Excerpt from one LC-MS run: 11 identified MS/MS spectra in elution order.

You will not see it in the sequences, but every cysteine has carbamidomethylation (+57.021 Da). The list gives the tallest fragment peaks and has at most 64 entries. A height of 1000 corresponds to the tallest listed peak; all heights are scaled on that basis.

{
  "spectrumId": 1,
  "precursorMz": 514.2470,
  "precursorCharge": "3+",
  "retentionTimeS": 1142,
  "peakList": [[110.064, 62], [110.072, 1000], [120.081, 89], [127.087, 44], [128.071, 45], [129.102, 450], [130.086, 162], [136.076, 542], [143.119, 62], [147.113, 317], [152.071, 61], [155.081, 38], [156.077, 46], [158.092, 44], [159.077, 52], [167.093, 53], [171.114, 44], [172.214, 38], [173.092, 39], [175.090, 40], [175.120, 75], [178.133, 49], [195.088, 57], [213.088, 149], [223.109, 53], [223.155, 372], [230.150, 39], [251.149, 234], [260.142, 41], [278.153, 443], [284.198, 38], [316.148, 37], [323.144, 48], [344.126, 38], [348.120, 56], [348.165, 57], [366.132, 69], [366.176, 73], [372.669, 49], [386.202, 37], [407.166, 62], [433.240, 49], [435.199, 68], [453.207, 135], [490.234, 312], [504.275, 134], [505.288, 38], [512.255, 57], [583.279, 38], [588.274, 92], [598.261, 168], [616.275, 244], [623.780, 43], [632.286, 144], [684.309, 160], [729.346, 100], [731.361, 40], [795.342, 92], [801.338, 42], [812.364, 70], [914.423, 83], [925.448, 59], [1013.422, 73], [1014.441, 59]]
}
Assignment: HIDSYLQGHPDMK [very high, 99%]
Ion assignments: 147.113 y1, 278.153 y2, 490.234 y4, 684.309 y6, 812.364 y7, 925.448 y8, 588.274 y10^2, 251.149 b2, 366.176 b3, 453.207 b4, 616.275 b5, 729.346 b6, 914.423 b8, 632.286 b11^2, 129.102 y1-18, 130.086 y1-17, 260.142 y2-18, 795.342 y7-17, 348.165 b3-18, 435.199 b4-18, 598.261 b5-18, 623.780 b11-17^2, 223.155 a2, 167.093 GH-28 internal, 195.088 GH internal, 213.088 PD internal, 316.148 IDS internal, 323.144 QGH internal, 344.126 PDM internal, 407.166 GHPD internal, 110.072 Imm-H, 136.076 Imm-Y

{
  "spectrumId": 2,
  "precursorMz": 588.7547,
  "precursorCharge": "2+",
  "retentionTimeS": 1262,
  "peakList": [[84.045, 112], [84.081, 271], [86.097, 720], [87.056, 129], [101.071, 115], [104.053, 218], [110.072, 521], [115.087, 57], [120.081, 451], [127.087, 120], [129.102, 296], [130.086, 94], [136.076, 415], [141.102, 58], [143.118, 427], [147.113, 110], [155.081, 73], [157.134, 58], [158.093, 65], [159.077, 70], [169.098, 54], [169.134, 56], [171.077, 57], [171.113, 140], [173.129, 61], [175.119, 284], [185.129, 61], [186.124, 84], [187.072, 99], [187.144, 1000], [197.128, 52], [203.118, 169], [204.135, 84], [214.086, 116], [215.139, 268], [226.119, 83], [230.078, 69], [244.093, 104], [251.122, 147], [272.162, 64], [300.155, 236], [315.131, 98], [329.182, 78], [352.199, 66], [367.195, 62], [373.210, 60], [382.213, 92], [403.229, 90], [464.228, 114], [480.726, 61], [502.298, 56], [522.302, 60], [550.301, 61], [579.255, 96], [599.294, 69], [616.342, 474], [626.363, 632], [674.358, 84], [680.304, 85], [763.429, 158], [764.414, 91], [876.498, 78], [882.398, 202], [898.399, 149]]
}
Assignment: FM(+15.99)DNDTVYR [high, 90%]
Ion assignments: 175.119 y1, 882.398 y7, 158.093 y1-17, 87.056 Imm-N, 104.053 Imm-M, 120.081 Imm-F, 136.076 Imm-Y

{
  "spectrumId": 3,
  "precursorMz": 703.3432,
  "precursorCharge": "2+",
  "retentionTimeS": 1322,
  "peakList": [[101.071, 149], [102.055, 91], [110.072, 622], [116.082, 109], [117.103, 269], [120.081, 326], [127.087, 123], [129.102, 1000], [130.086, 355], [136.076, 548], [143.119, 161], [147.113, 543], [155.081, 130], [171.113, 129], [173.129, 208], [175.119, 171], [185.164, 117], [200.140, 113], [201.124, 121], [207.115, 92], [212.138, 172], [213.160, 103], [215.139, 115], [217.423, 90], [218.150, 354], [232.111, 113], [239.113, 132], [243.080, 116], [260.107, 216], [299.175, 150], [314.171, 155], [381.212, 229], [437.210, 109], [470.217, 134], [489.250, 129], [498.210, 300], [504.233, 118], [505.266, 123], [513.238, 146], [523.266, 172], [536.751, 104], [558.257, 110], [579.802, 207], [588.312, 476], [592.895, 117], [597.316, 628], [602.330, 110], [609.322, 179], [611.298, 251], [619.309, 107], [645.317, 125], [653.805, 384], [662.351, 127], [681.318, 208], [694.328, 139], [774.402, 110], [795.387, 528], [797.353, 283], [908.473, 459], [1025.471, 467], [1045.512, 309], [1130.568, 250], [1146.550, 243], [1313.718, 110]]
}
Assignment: VCTHIADIDYAK [very high, 99%]
Ion assignments: 147.113 y1, 218.150 y2, 381.212 y3, 609.322 y5, 795.387 y7, 908.473 y8, 1045.512 y9, 523.266 y9^2, 653.805 y11^2, 260.107 b2, 498.210 b4, 611.298 b5, 797.353 b7, 1025.471 b9, 513.238 b9^2, 129.102 y1-18, 130.086 y1-17, 200.140 y2-18, 201.124 y2-17, 504.233 b9-18^2, 232.111 a2, 470.217 a4, 694.328 precursor-18^2, 239.113 TH internal, 437.210 HIAD internal, 110.072 Imm-H, 136.076 Imm-Y

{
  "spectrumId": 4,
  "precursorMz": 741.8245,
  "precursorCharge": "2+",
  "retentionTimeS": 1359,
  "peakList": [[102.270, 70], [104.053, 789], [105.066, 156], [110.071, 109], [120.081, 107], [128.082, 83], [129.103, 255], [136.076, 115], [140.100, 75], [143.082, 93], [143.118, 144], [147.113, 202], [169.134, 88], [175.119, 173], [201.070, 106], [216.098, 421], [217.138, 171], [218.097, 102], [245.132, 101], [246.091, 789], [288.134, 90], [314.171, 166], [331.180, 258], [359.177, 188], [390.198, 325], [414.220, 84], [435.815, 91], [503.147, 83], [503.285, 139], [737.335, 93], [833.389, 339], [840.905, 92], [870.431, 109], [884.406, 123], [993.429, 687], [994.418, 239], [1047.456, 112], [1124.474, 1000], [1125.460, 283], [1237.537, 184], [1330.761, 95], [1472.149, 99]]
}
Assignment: GGMIMCSNEINEK [very high, 99%]
Ion assignments: 147.113 y1, 390.198 y3, 503.285 y4, 833.389 y7, 993.429 y8, 1124.474 y9, 1237.537 y10, 246.091 b3, 359.177 b4, 129.103 y1-18, 218.097 a3, 331.180 a4, 217.138 MI-28 internal, 245.132 MI internal, 104.053 Imm-M

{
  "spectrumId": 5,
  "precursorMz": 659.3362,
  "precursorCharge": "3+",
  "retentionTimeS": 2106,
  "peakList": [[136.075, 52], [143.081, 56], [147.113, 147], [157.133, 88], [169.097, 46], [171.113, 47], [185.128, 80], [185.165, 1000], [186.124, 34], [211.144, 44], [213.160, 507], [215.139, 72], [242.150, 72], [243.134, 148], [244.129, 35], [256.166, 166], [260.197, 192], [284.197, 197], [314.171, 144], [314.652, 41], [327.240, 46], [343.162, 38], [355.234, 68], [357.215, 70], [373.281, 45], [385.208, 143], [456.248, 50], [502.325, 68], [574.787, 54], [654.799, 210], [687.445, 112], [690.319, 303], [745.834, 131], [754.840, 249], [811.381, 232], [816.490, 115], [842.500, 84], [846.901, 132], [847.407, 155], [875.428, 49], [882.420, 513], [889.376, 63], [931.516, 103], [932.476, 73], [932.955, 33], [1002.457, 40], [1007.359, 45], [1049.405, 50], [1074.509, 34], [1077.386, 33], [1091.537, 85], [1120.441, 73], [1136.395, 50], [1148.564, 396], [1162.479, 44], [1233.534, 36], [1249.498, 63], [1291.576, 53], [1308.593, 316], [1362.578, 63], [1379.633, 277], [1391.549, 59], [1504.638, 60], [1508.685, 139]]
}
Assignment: LVAALEACGCDEGKEILK [very high, 99%]
Ion assignments: 147.113 y1, 260.197 y2, 373.281 y3, 502.325 y4, 687.445 y6, 816.490 y7, 931.516 y8, 1091.537 y9, 1148.564 y10, 574.787 y10^2, 1308.593 y11, 654.799 y11^2, 1379.633 y12, 690.319 y12^2, 1508.685 y13, 754.840 y13^2, 811.381 y14^2, 846.901 y15^2, 882.420 y16^2, 213.160 b2, 284.197 b3, 355.234 b4, 1074.509 y9-17, 1291.576 y11-17, 745.834 y13-18^2, 185.165 a2, 327.240 a4, 143.081 AA internal, 157.133 AL-28 internal, 171.113 VA internal, 185.128 AL internal, 186.124 GK internal, 215.139 LE-28 internal, 242.150 VAA internal, 243.134 LE internal, 256.166 AAL internal, 314.171 ALE internal, 385.208 AALE internal, 847.407 y15^2 iso1

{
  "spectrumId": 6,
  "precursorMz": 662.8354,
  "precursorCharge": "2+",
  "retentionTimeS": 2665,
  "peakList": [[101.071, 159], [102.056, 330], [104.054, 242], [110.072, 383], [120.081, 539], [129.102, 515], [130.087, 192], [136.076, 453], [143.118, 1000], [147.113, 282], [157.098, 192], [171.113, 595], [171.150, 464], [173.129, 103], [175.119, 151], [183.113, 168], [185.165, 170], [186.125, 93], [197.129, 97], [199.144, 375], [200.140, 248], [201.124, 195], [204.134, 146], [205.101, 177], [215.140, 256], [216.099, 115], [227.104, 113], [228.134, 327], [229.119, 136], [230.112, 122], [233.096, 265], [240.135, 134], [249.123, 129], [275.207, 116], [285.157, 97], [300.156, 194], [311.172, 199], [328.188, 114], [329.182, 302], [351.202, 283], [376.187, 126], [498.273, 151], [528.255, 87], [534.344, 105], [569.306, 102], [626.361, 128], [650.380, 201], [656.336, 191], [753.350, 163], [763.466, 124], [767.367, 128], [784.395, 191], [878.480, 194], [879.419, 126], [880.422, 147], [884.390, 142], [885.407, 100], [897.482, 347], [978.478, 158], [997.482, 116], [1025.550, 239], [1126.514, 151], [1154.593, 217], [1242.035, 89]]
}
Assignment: VVELMGYEWAK [very high, 99%]
Ion assignments: 147.113 y1, 753.350 y6, 884.390 y7, 997.482 y8, 1126.514 y9, 199.144 b2, 328.188 b3, 129.102 y1-18, 130.087 y1-17, 200.140 y2-18, 201.124 y2-17, 171.150 a2, 102.056 Imm-E, 104.054 Imm-M, 136.076 Imm-Y

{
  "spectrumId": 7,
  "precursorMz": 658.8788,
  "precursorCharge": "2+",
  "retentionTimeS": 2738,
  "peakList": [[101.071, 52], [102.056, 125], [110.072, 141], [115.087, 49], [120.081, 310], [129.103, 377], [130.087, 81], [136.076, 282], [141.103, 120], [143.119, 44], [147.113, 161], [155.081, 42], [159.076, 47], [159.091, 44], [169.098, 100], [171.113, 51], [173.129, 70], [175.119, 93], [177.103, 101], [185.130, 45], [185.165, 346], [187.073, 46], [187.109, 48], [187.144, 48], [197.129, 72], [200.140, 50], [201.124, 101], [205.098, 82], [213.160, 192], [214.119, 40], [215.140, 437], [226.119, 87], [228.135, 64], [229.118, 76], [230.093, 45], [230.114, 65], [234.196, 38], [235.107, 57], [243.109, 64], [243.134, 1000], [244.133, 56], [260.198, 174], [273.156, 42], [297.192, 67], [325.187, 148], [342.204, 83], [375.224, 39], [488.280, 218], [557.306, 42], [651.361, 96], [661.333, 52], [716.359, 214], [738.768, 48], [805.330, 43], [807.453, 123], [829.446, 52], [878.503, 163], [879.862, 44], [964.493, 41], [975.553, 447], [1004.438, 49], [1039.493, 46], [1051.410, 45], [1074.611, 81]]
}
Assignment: LEVPAGVYIDIK [very high, 99%]
Ion assignments: 147.113 y1, 260.198 y2, 375.224 y3, 807.453 y7, 878.503 y8, 975.553 y9, 488.280 y9^2, 1074.611 y10, 243.134 b2, 342.204 b3, 829.446 b8, 129.103 y1-18, 130.087 y1-17, 215.140 a2, 141.103 PA-28 internal, 169.098 PA internal, 197.129 VP internal, 201.124 EV-28 internal, 226.119 PAG internal, 228.135 AGV internal, 229.118 EV internal, 325.187 VPAG internal, 102.056 Imm-E, 136.076 Imm-Y

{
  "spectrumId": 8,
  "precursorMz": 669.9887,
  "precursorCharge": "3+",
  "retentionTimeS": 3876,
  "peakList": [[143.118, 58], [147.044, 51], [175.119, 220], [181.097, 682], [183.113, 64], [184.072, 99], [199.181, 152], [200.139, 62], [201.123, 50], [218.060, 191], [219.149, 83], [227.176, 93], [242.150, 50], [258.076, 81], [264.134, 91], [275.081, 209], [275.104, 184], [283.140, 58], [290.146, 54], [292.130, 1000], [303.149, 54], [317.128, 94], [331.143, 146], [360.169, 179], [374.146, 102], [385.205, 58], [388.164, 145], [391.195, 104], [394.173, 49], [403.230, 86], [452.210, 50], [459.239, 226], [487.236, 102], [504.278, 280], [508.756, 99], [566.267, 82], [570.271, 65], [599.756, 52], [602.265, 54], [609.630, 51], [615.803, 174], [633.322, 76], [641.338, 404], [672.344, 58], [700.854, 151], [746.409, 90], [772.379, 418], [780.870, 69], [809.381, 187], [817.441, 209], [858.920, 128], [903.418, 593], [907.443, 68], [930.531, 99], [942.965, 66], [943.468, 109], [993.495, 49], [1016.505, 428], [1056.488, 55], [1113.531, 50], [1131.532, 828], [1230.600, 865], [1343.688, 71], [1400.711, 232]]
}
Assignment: YQVGCGIVDIMMHTLDR [very high, 99%]
Ion assignments: 175.119 y1, 290.146 y2, 403.230 y3, 504.278 y4, 641.338 y5, 772.379 y6, 903.418 y7, 452.210 y7^2, 1016.505 y8, 508.756 y8^2, 1131.532 y9, 566.267 y9^2, 1230.600 y10, 615.803 y10^2, 1343.688 y11, 672.344 y11^2, 1400.711 y12, 700.854 y12^2, 780.870 y13^2, 809.381 y14^2, 858.920 y15^2, 292.130 b2, 391.195 b3, 275.104 b2-17, 264.134 a2, 218.060 GC internal, 275.081 GCG internal, 317.128 VGC internal, 331.143 CGI internal, 385.205 GIVD internal, 388.164 GCGI internal

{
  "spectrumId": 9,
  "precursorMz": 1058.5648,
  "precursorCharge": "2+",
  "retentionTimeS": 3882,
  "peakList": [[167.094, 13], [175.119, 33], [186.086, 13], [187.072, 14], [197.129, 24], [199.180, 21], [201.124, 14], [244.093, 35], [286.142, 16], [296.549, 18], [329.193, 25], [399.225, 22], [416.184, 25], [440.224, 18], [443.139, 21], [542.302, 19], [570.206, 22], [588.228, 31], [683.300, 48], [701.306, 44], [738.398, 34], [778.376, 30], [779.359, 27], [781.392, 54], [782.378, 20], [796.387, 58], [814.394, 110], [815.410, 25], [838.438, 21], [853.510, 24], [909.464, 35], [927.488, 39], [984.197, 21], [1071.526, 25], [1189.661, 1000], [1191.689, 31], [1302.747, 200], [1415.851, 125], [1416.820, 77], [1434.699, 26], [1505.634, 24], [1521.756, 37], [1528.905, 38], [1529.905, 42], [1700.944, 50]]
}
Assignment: TADQGDLLIPVVITVYQDR [high, 90%]
Ion assignments: 175.119 y1, 781.392 y6, 1189.661 y10, 1302.747 y11, 1415.851 y12, 1528.905 y13, 1700.944 y15, 416.184 b4, 588.228 b6, 701.306 b7, 814.394 b8, 927.488 b9, 570.206 b6-18, 683.300 b7-18, 796.387 b8-18, 909.464 b9-18, 186.086 QG internal, 187.072 AD internal, 197.129 PV internal, 201.124 TV internal, 244.093 DQ internal, 286.142 GDL internal, 399.225 GDLL internal, 1529.905 y13 iso1

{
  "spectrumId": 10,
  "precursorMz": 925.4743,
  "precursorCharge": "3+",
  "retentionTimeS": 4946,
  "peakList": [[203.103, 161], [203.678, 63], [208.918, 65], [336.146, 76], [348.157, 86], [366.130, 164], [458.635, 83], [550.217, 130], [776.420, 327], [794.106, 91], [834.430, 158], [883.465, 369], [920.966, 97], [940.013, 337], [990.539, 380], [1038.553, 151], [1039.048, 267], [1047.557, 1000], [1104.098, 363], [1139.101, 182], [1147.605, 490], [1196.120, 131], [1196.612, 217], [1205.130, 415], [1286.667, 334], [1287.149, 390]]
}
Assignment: TTYDSINTIVDEIFASYLSRPNVR [high, 90%]
Ion assignments: 776.420 y13^2, 883.465 y15^2, 940.013 y16^2, 990.539 y17^2, 1047.557 y18^2, 1104.098 y19^2, 1147.605 y20^2, 1205.130 y21^2, 1286.667 y22^2, 203.103 b2, 1038.553 y18-18^2, 1039.048 y18-17^2, 1139.101 y20-17^2, 1196.120 y21-18^2, 1196.612 y21-17^2, 348.157 b3-18, 550.217 b5-18, 366.130 YDS internal

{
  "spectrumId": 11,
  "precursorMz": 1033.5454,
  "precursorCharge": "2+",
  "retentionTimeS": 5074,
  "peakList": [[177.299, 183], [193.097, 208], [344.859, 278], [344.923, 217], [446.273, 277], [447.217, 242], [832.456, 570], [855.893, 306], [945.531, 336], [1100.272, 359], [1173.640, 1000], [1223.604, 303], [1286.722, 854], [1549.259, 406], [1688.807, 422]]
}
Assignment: GYEETTVLDIISELGGLTR [high, 90%]
Ion assignments: 446.273 y4, 832.456 y8, 945.531 y9, 1173.640 y11, 1286.722 y12, 193.097 a2

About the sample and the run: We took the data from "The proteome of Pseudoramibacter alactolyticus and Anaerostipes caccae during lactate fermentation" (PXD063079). The study covers Anaerostipes caccae and Pseudoramibacter alactolyticus. Proteomics of the chain-elongating bacteria Pseudoramibacter alactolyticus and Anaerostipes caccae grown on lactate with added acetate. For P. alactolyticus, the effect of leaving out acetate on the soluble proteome was also tested by comparing cultures grown on lactate with and without acetate. Conditions of this sample: material: cells; time: mid-exponential phase. Digestion enzyme: trypsin. Spectra were acquired by HCD fragmentation; the instrument was Q Exactive.